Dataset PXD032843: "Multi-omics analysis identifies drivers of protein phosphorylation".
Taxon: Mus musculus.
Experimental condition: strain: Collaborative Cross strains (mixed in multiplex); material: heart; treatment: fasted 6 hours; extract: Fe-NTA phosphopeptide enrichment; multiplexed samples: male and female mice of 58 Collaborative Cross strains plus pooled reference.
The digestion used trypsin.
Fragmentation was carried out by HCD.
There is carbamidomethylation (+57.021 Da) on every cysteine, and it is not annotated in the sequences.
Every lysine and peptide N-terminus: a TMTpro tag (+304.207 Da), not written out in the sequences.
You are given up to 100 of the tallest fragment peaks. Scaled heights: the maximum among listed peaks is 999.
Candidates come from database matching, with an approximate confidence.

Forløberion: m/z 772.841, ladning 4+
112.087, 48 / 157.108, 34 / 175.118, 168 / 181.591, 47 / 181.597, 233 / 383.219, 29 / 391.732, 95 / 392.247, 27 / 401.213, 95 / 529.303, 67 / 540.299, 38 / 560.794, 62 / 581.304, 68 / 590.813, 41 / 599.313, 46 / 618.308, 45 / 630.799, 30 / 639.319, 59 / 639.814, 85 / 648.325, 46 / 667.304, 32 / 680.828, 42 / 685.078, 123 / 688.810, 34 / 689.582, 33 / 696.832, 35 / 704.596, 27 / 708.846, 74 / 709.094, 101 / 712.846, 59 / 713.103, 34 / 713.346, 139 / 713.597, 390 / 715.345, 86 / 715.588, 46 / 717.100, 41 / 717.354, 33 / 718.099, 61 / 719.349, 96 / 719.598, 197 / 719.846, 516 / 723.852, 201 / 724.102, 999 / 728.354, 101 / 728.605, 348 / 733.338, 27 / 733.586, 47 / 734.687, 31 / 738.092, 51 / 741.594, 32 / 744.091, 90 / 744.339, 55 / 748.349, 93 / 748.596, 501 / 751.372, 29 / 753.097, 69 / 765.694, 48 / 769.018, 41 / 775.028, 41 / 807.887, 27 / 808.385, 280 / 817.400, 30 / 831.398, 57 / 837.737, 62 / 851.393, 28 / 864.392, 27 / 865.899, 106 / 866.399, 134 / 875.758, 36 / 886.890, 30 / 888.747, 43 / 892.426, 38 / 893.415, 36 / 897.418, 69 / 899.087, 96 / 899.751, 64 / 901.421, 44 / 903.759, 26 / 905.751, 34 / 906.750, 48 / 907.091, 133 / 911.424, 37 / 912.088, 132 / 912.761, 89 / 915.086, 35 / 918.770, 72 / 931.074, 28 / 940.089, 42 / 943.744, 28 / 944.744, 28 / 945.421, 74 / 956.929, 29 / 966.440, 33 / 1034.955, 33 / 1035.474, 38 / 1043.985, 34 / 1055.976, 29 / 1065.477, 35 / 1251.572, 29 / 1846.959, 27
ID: SHPRPAEEYEDDAERRS(ph)PT(ph)PER
Chance of being right: 95%
Modified residues: phosphorylation on S17 and phosphorylation on T19; Molecular formula: C116[13C]7H193N37[15N]2O50P2; Monoisotopic mass: 3087.3409 Da; Protein's organism: Mus musculus; Order not fixed by the main ion series: P3-R4, P5-A6, E8-D11, E14-R15, R16-T19, P20-E21
Annotation: 713.60 (y(16)+++); 808.39 (b(11)++); 175.12 (y(1)); 866.40 (b(12)++ iso1); 865.90 (b(12)++); 391.73 (b(4)++); 401.21 (y(3)); 581.30 (y(5)-H3PO4); 529.30 (b(2)); 112.09 (imm. R-NH3); 901.42 (b(13)++); 1035.47 (b(15)-NH3++); 540.30 (b(7)++); 157.11 (y(1)-H2O); 1043.99 (b(15)++); 630.80 (y(10)-H3PO4++); 956.93 (b(14)-H2O++); 383.22 (b(4)-NH3++); 392.25 (b(1))